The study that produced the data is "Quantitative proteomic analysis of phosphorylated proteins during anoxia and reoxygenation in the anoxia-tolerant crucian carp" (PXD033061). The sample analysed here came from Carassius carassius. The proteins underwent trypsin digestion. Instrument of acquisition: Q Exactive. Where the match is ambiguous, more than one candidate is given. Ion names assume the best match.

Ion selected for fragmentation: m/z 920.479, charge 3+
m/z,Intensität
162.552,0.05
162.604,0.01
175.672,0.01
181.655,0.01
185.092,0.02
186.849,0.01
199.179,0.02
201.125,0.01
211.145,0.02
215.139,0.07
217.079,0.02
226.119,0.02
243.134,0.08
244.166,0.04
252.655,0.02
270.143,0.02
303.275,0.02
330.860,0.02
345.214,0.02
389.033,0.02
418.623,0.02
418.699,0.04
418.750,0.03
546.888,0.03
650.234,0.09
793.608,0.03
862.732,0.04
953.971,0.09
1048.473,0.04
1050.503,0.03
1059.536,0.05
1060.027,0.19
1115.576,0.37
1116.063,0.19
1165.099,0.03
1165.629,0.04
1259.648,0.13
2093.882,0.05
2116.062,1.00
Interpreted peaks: 1115.576 = y20^2; 953.971 = y17^2; 243.134 = b2; 215.139 = a2; 1048.473 = y9; 244.166 = y2; 1050.503 = y19-17^2; 1165.099 = y21^2; 345.214 = y3
Candidate peptides:
* LESTVLPILEAQTTSKEESQTETPK	good, 90%
Molecular formula: C118H199N29O46
Theoretical neutral mass: 2758.4124 Da
Share of listed intensity explained: 26%
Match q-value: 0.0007
Observed mass: 2758.415 Da
Order not fixed by the main ion series: L1-E2, S3-T4, L6-I8, L9-K16, E17-E22, P24-K25